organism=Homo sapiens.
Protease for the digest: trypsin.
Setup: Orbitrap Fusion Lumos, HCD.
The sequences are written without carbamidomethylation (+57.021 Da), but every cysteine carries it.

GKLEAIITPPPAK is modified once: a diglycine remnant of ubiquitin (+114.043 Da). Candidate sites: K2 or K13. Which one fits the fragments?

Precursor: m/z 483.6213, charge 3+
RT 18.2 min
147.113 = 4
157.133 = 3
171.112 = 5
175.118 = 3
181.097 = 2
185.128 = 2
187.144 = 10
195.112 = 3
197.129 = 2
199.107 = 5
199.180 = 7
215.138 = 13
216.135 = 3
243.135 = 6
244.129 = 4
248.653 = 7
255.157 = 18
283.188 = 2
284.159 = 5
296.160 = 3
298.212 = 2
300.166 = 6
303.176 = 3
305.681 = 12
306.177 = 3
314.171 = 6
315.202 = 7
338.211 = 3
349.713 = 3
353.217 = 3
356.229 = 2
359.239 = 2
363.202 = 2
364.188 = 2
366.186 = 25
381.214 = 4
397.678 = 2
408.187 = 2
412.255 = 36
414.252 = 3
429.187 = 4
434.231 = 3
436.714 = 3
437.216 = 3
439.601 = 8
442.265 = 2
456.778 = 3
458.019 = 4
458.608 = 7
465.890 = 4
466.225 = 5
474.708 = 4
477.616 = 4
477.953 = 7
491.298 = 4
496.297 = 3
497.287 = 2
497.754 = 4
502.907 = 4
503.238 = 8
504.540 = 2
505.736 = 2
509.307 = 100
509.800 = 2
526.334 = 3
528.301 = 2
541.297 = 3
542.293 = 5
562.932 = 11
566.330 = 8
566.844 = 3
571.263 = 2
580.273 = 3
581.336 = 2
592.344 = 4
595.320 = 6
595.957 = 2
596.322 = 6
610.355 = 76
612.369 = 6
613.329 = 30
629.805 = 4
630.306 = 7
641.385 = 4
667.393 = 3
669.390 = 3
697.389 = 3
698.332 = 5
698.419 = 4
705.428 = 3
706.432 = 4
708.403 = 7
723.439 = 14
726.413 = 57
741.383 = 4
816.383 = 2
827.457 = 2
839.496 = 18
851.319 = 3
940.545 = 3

The evidence from y5 at 509.307, y6 at 610.355 and b6 at 726.413 fits K2 and not K13. The site is K2, that is, GK(+114.04)LEAIITPPPAK.

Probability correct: 99%
Peak labels: 147.113 -> y1, 157.133 -> internal AI-CO, 171.112 -> internal TP-CO, 181.097 -> internal TP-H2O, 185.128 -> internal AI, 187.144 -> internal IT-CO, 195.112 -> internal PP, 197.129 -> internal IT-H2O, 199.107 -> internal TP, 215.138 -> internal IT, 243.135 -> internal LE, 255.157 -> y5++, 296.160 -> internal TPP, 298.212 -> internal AII, 300.166 -> b2, 305.681 -> y6++, 314.171 -> internal LEA, 315.202 -> y3, 353.217 -> y7-H2O++, 356.229 -> internal K(+114.04)L, 363.202 -> internal PPPA, 412.255 -> y4, 477.616 -> precursor-H2O+++, 477.953 -> precursor-H2O+++ iso1, 509.307 -> y5, 509.800 -> y10-H2O++, 542.293 -> b4, 592.344 -> y6-H2O, 595.320 -> b5-H2O, 610.355 -> y6, 613.329 -> b5, 698.419 -> a6, 705.428 -> y7-H2O, 708.403 -> b6-H2O, 723.439 -> y7, 726.413 -> b6, 839.496 -> b7, 940.545 -> b8
Apparently also in the isolation window: SGVYQHVTGEMMGGHAIR (4+), giving 175.118 -> y1, 244.129 -> b3, 359.239 -> y3, 496.297 -> y4, 741.383 -> y7